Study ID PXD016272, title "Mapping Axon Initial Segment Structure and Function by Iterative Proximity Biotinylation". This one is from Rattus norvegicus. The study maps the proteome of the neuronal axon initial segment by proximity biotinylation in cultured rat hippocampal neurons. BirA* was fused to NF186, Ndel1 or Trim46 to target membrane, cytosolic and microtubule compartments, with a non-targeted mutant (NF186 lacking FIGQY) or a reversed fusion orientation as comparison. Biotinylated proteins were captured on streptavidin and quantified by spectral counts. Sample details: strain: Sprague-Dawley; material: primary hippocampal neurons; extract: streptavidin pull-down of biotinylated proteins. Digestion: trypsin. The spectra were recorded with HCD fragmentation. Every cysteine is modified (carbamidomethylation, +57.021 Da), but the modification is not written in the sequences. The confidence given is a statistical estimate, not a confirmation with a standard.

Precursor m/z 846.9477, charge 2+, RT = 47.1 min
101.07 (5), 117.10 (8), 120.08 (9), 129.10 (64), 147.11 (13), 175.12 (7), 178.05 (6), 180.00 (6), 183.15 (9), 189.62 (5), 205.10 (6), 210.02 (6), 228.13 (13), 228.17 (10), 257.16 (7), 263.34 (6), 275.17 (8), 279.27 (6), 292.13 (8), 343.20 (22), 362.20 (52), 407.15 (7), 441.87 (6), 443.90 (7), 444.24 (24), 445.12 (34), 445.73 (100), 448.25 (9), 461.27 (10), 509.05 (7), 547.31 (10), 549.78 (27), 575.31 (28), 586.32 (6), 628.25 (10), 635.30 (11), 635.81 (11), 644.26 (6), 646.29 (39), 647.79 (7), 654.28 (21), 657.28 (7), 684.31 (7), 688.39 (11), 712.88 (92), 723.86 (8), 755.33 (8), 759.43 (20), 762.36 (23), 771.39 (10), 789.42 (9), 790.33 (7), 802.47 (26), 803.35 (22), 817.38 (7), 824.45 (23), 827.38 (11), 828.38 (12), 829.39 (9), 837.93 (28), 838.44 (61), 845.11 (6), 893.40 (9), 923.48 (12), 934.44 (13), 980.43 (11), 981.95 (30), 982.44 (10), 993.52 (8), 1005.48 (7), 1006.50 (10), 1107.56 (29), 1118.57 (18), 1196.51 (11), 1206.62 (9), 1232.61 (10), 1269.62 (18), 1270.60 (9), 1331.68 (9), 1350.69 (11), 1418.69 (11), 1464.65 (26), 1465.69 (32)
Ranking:
1. KVDGSVNAYAINVSQK	0.99
Mods: none
Formula: C73H121N21O25
Precursor mass error: -2.0 ppm
Matched intensity: 39%
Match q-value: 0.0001
Protein match: U4/U6.U5 small nuclear ribonucleoprotein 27 kDa protein (Snrnp27, A6IAY9)
Location: 119-134
Taxon: Rattus norvegicus
Fragment annotation: 101.07 [immonium Q], 129.10 [y(1)-H2O+], 147.11 [y(1)+], 228.17 [b(2)+], 257.16 [y(2)-H2O+], 275.17 [y(2)+], 343.20 [b(3)+], 362.20 [y(3)+], 444.24 [y(4)-NH3+], 461.27 [y(4)+], 575.31 [y(5)+], 586.32 [b(6)+], 688.39 [y(6)+], 759.43 [y(7)+], 771.39 [b(8)+], 837.93 [precursor-H2O++], 838.44 [precursor-NH3++], 934.44 [b(9)+], 993.52 [y(9)+], 1005.48 [b(10)+], 1107.56 [y(10)+], 1118.57 [b(11)+], 1206.62 [y(11)+], 1232.61 [b(12)+], 1331.68 [b(13)+], 1350.69 [y(13)+], 1418.69 [b(14)+], 1465.69 [y(14)+]